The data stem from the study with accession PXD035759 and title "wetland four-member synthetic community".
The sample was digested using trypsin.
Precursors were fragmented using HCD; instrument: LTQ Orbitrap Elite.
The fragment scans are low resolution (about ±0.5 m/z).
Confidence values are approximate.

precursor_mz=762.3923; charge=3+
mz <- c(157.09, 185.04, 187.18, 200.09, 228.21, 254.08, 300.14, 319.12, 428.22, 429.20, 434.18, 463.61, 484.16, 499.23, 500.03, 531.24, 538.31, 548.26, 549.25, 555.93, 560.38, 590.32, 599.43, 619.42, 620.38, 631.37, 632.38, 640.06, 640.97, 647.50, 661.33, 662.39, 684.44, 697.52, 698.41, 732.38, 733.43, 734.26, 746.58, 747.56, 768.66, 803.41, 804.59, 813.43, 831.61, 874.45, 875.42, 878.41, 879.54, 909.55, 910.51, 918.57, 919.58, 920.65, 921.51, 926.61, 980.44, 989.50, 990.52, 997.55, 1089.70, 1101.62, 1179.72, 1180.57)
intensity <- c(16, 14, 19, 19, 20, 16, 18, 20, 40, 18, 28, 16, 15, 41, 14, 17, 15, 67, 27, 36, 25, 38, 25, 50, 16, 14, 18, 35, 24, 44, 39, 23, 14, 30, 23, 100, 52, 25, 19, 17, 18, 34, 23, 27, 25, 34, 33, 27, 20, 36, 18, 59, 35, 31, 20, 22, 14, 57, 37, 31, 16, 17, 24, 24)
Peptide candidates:
1. LANEAGEQIALSVASVALNDDGK [0.99]
Chemical formula: C96H161N27O37
Precursor mass error: +0.2 ppm
Intensity explained: 54%
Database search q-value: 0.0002
Protein match: SLH domain-containing protein (Ccel_3398, B8I1Q1)
Residues: 800-822
Residues the ladder does not order: L1-A2, N3-E4, G6-A10, S15-V16, D21-K23
What each peak is: 319.12: y3; 434.18: y4; 548.26: y5; 661.33: y6; 732.38: y7; 918.57: y9; 989.50: y10; 185.04: b2; 428.22: b4; 499.23: b5; 997.55: b10; 555.93: b11^2+; 599.43: b12^2+; 684.44: b14^2+; 531.24: y5-NH3; 538.31: b6-H2O; 980.44: b10-NH3; 1180.57: b12-NH3; 590.32: b12-H2O^2+; 640.06: b13-H2O^2+; 768.66: b16-H2O^2+; 157.09: a2; 813.43: b8 or y8-H2O; 926.61: b19^2+ or b9; 500.03: b5 13C; 549.25: y5 13C; 733.43: y7 13C; 919.58: y9 13C; 990.52: y10 13C